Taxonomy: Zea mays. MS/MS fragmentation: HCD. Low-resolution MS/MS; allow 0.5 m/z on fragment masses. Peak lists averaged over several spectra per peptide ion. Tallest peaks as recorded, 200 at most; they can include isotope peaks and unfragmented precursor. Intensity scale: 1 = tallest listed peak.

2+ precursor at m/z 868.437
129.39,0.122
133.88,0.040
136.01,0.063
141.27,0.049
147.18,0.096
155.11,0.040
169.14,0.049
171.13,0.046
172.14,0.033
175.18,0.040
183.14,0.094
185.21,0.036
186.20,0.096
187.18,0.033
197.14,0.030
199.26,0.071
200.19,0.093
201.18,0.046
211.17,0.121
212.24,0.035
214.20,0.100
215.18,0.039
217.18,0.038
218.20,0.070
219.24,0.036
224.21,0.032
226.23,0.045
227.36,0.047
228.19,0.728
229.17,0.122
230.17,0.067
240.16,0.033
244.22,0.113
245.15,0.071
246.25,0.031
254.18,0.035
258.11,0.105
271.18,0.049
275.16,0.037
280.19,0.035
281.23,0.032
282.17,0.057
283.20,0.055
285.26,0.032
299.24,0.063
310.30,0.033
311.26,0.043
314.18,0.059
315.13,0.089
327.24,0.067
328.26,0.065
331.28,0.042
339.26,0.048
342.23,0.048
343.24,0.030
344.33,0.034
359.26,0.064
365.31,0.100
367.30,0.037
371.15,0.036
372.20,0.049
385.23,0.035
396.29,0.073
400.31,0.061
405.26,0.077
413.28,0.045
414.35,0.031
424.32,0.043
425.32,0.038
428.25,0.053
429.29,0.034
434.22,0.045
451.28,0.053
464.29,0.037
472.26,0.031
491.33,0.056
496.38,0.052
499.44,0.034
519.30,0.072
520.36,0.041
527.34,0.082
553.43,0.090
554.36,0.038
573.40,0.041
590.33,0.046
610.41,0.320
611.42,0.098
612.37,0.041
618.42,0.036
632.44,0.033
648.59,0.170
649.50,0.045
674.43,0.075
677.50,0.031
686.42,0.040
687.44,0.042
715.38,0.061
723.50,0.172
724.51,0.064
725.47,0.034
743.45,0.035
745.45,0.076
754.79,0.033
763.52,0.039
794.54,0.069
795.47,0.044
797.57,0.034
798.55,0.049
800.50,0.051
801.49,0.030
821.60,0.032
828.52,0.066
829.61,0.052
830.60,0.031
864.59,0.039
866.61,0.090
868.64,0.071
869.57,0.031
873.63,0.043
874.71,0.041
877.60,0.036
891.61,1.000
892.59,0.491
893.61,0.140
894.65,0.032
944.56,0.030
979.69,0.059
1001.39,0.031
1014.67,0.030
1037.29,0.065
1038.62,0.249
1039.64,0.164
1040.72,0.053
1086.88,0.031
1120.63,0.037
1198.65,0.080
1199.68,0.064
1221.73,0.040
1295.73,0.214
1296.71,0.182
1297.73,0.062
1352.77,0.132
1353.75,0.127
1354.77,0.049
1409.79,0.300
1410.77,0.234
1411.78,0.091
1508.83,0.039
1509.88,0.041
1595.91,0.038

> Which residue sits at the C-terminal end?
It is lysine (K).

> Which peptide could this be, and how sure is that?
INVGGPC(cam)FPALGGMFAK
Confidence: high

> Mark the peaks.
147.18 (y1), 218.20 (y2), 365.31 (y3), 496.38 (y4), 553.43 (y5), 610.41 (y6), 723.50 (y7), 794.54 (y8), 891.61 (y9), 1038.62 (y10), 1198.65 (y11), 1295.73 (y12), 648.59 (y12(2+)), 1352.77 (y13), 1409.79 (y14), 1508.83 (y15), 228.19 (b2), 327.24 (b3), 211.17 (b2-NH3), 310.30 (b3-NH3), 367.30 (b4-NH3), 424.32 (b5-NH3), 828.52 (b8-NH3), 299.24 (a3), 200.19 (a2 or y2-H2O), 554.36 (y5+i), 611.42 (y6+i), 724.51 (y7+i), 795.47 (y8+i), 892.59 (y9+i), 1039.64 (y10+i), 1199.68 (y11+i), 1296.71 (y12+i), 1410.77 (y14+i), 1509.88 (y15+i)